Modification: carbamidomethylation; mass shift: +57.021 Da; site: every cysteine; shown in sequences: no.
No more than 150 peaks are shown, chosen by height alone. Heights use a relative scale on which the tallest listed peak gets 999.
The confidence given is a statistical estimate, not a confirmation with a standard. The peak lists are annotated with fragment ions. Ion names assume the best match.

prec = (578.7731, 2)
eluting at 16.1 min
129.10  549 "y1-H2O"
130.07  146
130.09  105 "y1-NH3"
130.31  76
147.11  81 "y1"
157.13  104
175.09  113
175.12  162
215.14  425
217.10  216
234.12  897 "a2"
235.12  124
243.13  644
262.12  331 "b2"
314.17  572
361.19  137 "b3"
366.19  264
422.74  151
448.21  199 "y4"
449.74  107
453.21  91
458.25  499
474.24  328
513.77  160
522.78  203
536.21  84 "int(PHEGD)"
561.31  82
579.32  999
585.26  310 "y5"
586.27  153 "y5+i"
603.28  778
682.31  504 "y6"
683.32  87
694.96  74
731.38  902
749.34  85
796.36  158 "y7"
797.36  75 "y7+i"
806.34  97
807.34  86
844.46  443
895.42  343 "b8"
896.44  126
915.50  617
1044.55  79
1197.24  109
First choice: NFVNPHEGDK
Confidence: secure, 99%
Chemical formula: C50H73N15O17 | Calculated mass: 1155.5309 Da | Intensity explained: 30% | Bonds covered: 7 of 9 | Neutral mass: 1155.532 Da
Probably co-isolated: LEALKENGGAR, 2+, precursor 579.32. Ions: y1 175.12, b2 243.13, b3 314.17, y5 474.24, y6 603.28, y7 731.38, y9 915.50, y10 1044.55

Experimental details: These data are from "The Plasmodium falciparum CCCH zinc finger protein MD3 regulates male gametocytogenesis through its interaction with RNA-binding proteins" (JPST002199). Recorded for this sample: organism: Plasmodium falciparum. The protease here was trypsin. Fragmentation method: HCD.